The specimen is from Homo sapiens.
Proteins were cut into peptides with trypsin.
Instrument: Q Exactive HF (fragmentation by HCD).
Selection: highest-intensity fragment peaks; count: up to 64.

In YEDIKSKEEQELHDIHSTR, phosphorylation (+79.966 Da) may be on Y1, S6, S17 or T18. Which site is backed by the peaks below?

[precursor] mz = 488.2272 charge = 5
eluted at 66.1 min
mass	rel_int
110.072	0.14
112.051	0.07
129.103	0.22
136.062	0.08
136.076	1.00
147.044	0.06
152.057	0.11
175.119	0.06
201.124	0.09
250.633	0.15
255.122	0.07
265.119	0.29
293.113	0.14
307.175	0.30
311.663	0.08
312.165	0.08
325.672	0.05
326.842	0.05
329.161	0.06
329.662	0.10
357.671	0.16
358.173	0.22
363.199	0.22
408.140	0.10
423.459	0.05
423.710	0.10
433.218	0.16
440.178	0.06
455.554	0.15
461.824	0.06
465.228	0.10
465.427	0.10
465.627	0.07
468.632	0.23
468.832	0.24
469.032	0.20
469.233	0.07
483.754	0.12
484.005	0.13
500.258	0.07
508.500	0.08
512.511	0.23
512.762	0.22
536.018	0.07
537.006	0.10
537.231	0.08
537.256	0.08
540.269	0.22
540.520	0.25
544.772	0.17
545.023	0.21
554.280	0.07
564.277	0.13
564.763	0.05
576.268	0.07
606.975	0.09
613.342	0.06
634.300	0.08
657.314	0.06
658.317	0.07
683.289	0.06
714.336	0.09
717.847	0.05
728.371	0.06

S6 fits b2 at 293.113 and b3 at 408.140; the alternative, Y1, fails to. The signal assigned to y5++ at 307.175, y3 at 363.199 and y7++ at 433.218 is compatible with S6 and not with S17. A modification at S6 accounts for y5++ at 307.175, y3 at 363.199 and y7++ at 433.218, whereas one at T18 does not. The site turns out to be S6: YEDIKS[Phospho]KEEQELHDIHSTR.

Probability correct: 99%
Peak assignments:
mz,ion
110.072,immonium H
136.076,immonium Y
175.119,y1
250.633,y4++
265.119,a2
293.113,b2
307.175,y5++
326.842,y8+++
363.199,y3
408.140,b3
433.218,y7++
455.554,y11+++
468.632,parent-H3PO4^5
468.832,parent-H3PO4^5 M+1
469.032,parent-H3PO4^5 M+2
469.233,parent-H3PO4^5 M+3
500.258,y4
537.231,b8++
554.280,y9++
613.342,y5
728.371,y6